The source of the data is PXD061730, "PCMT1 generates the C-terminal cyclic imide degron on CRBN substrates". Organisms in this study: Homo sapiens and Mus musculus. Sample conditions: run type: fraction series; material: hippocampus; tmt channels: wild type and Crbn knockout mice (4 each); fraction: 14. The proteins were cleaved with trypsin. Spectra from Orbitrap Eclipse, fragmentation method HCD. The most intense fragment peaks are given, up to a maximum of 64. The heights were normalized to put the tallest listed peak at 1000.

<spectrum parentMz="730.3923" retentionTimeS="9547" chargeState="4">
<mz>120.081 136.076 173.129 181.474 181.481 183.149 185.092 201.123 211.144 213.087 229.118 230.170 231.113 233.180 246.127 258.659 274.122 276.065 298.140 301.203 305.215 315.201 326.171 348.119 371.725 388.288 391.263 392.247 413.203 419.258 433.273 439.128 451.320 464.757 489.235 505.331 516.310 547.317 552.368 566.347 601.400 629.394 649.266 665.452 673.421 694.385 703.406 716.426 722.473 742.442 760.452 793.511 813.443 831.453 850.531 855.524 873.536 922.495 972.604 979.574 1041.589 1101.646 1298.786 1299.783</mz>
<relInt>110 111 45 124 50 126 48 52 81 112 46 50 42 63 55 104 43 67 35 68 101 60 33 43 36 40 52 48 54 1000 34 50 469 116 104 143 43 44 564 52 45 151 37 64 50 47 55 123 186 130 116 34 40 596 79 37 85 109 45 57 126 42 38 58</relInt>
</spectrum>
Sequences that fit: {"[TMTpro]-NPLSDPLYDC[Carbamidomethyl]IFTVEGAGLTK[TMTpro]": "confident"}
Precursor mass error: +0.3 ppm | Matched intensity: 71% | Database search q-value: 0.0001 | Organism: Mus musculus | Precursor neutral mass: 2917.540 Da
Ions assigned:
y(1) +K[TMTpro]: 451.320
y(2) +T: 552.368
y(3) +L: 665.452
y(4) +G: 722.473
y(5) +A: 793.511
y(6) +G: 850.531
y(7) +E: 979.574
b(1) +[TMTpro]-N: 419.258
b(2) +P: 516.310
b(3) +L: 629.394
b(4) +S: 716.426
b(5) +D: 831.453
b(7) +PL: 1041.589
b(5)-H2O: 813.443
a(1): 391.263
a(3): 601.400
internal-LS-CO: 173.129
internal-PL-CO: 183.149
internal-DP-CO: 185.092
internal-LS: 201.123
internal-PL: 211.144
internal-DP: 213.087
internal-VE: 229.118
internal-C[Carbamidomethyl]I-CO: 246.127
internal-C[Carbamidomethyl]I: 274.122
internal-DC[Carbamidomethyl]: 276.065
internal-DPL: 326.171
internal-PLSD: 413.203
internal-YDC[Carbamidomethyl]: 439.128
internal-DPLY: 489.235
internal-PLYDC[Carbamidomethyl]: 649.266
Imm-F: 120.081
Imm-Y: 136.076
tag ion: 305.215